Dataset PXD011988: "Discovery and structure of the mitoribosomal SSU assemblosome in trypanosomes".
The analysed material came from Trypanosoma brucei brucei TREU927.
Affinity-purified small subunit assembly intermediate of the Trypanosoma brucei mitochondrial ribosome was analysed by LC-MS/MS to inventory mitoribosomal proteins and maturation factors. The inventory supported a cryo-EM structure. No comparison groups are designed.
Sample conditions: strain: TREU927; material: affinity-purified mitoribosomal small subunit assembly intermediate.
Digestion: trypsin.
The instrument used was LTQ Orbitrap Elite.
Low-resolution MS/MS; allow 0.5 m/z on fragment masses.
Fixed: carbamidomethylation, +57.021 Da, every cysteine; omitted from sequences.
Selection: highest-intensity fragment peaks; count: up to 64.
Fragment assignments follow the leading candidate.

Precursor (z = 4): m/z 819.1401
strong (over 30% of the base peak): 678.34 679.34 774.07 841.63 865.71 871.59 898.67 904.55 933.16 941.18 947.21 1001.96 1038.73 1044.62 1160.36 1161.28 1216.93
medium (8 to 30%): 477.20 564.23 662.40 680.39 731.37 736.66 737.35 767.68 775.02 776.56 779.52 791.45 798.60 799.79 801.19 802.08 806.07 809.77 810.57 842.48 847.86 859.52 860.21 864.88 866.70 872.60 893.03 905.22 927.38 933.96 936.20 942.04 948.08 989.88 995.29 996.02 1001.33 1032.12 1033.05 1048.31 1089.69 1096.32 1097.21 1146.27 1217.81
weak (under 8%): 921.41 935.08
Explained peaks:
* 477.20 = y5
* 564.23 = y6
* 662.40 = b6
* 678.34 = y7
* 774.07 = b21³⁺
* 779.52 = y14²⁺
* 809.77 = b15²⁺ or y22³⁺
* 841.63 = y8
* 842.48 = y8+i
* 871.59 = y24³⁺
* 904.55 = y25³⁺ or b24³⁺
* 921.41 = a9
* 933.16 = b25³⁺
* 947.21 = y26³⁺
* 1048.31 = b10
* 1160.36 = b21²⁺
* 1216.93 = b22²⁺
Peptide: AAEYQVAN(+0.98)TVHESESVHPIQQLYNSGGTSR
P(correct): 0.70
Other possibilities: AAEYQ(+0.98)VANTVHESESVHPIQQLYNSGGTSR 0.10
Positional isomers that this scan does not fully resolve.
Measured neutral mass: 3272.531 Da